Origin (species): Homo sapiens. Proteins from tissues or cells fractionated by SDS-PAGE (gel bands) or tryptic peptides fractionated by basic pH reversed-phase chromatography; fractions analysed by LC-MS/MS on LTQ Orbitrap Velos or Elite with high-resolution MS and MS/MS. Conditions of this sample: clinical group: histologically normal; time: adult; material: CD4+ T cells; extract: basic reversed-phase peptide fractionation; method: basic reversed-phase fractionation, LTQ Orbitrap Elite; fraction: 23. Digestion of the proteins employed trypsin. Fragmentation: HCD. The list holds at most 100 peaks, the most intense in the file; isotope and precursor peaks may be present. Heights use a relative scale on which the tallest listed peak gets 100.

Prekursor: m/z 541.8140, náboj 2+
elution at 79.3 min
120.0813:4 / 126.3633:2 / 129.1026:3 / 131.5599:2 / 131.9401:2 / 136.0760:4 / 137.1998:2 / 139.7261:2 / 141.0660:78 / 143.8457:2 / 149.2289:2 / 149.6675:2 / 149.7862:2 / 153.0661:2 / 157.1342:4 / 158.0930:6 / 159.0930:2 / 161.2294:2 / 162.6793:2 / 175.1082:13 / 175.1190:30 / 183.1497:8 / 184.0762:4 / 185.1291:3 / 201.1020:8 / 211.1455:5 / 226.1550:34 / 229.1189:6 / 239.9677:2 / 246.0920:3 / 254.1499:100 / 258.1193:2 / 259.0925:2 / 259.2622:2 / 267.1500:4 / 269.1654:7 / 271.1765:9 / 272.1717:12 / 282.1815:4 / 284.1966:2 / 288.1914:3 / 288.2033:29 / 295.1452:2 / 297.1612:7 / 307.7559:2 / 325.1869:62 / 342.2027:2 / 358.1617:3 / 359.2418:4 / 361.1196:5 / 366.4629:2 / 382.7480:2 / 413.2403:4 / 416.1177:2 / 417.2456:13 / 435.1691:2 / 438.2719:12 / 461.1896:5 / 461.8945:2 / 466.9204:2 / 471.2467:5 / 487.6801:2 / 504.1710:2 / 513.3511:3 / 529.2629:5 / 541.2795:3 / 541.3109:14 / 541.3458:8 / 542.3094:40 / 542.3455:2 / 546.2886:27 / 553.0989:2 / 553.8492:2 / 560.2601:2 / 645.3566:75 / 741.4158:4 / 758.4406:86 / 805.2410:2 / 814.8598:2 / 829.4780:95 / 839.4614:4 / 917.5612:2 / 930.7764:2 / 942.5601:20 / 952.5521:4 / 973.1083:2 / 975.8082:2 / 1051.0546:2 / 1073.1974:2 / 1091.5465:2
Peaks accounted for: 175.1190 y(1), 288.2033 y(2), 417.2456 y(3), 546.2886 y(4), 645.3566 y(5), 758.4406 y(6), 829.4780 y(7), 942.5601 y(8), 141.0660 b(1), 254.1499 b(2), 325.1869 b(3), 438.2719 b(4), 158.0930 y(1)-NH3, 271.1765 y(2)-NH3, 529.2629 y(4)-NH3, 741.4158 y(6)-NH3, 226.1550 a(2), 157.1342 internal LA-CO, 185.1291 internal LA, 229.1189 internal VE, 259.0925 internal EE, 284.1966 internal ALV, 342.2027 internal LVE, 358.1617 internal VEE, 413.2403 internal ALVE, 471.2467 internal LVEE
Peptide call: [Carbamyl]-PLALVEEIR
Conf.: firm, 99%
Modified residues: carbamylation on the N-terminus | Molecular formula: C48H83N13O15 | Monoisotopic mass: 1081.6132 Da | Cleavages seen: 8 of 8